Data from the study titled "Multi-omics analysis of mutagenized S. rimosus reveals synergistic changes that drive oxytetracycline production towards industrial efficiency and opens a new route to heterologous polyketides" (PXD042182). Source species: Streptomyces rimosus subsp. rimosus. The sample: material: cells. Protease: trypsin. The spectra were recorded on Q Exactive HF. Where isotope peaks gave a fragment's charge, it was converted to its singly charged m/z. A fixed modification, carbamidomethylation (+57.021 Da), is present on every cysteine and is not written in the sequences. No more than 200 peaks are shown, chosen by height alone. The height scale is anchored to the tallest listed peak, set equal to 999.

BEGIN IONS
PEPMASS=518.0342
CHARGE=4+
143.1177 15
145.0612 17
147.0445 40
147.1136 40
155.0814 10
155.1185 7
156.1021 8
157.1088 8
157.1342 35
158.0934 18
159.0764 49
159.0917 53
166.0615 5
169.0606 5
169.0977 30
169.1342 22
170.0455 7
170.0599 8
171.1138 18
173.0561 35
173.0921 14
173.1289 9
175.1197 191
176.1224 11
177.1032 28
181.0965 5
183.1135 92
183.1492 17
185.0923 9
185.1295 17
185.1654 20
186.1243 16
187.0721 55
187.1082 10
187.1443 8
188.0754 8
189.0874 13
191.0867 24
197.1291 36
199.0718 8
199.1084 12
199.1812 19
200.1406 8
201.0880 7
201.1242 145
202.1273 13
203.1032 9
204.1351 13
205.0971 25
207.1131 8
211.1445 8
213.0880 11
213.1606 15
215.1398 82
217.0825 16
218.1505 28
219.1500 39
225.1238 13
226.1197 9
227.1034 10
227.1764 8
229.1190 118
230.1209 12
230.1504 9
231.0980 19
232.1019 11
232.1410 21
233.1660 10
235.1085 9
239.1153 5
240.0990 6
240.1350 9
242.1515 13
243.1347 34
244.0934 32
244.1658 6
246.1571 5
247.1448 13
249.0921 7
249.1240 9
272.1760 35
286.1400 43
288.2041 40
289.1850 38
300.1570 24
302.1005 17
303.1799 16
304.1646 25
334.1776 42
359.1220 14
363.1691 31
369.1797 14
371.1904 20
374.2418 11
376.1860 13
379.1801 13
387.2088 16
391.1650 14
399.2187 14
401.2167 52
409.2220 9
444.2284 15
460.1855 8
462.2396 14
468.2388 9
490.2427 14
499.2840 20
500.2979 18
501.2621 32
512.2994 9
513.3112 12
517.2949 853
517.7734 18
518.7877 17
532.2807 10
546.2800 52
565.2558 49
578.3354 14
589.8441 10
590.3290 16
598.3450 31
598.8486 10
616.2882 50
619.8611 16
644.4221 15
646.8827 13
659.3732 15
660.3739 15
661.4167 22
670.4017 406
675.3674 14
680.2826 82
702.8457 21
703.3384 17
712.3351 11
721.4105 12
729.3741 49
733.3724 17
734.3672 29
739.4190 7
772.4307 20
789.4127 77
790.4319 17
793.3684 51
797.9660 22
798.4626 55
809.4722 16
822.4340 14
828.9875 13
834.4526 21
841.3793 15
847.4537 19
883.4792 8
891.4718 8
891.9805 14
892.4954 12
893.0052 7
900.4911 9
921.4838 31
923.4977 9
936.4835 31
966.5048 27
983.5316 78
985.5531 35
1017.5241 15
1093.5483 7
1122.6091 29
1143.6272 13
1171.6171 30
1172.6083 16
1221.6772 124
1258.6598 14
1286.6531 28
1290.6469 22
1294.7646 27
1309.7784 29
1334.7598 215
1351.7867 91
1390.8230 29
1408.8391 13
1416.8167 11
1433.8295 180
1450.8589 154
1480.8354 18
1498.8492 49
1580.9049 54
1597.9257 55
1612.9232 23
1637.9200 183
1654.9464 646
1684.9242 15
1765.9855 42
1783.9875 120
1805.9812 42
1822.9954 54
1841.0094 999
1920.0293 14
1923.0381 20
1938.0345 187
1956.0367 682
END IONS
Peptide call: LDGEGFVIVRPSELRPER
Confidence: high, 99%
Mods: none; Monoisotopic mass: 2068.1065 Da; Intensity explained: 60%; Cleavages seen: 13 of 17; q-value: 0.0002; Organism: Streptomyces rimosus; Neutral mass: 2068.108 Da
Interpreted peaks: 175.1197 -> y1; 304.1646 -> y2; 401.2167 -> y3; 670.4017 -> y5; 983.5316 -> y8; 619.8611 -> y10²⁺; 1351.7867 -> y11; 1450.8589 -> y12; 1597.9257 -> y13; 1654.9464 -> y14; 1783.9875 -> y15; 892.4954 -> y15²⁺; 1841.0094 -> y16; 1956.0367 -> y17; 229.1190 -> b2; 286.1400 -> b3; 883.4792 -> b16²⁺; 157.1088 -> y1-H2O; 158.0934 -> y1-NH3; 966.5048 -> y8-NH3; 1122.6091 -> y9-NH3; 1221.6772 -> y10-NH3; 1334.7598 -> y11-NH3; 1433.8295 -> y12-NH3; 1580.9049 -> y13-NH3; 1637.9200 -> y14-NH3; 1822.9954 -> y16-H2O; 1938.0345 -> y17-H2O; 201.1242 -> a2; 145.0612 -> int. DG-CO; 159.0764 -> int. GE-CO; 169.0606 -> int. GE-H2O; 173.0561 -> int. DG; 177.1032 -> int. GF-CO; 185.0923 -> int. PS; 185.1654 -> int. VI-CO; 187.0721 -> int. GE; 189.0874 -> int. SE-CO; 199.0718 -> int. SE-H2O; 199.1084 -> int. PE-CO; 205.0971 -> int. GF; 213.1606 -> int. VI; 215.1398 -> int. EL-CO; 217.0825 -> int. SE; 219.1500 -> int. FV-CO; 225.1238 -> int. EL-H2O; 227.1034 -> int. PE; 243.1347 -> int. EL; 244.0934 -> int. GEG; 247.1448 -> int. FV; 302.1005 -> int. DGE; 359.1220 -> int. DGEG; 391.1650 -> int. GEGF; 176.1224 -> y1 13C; 188.0754 -> int. GE 13C; 202.1273 -> a2 13C; 230.1209 -> b2 13C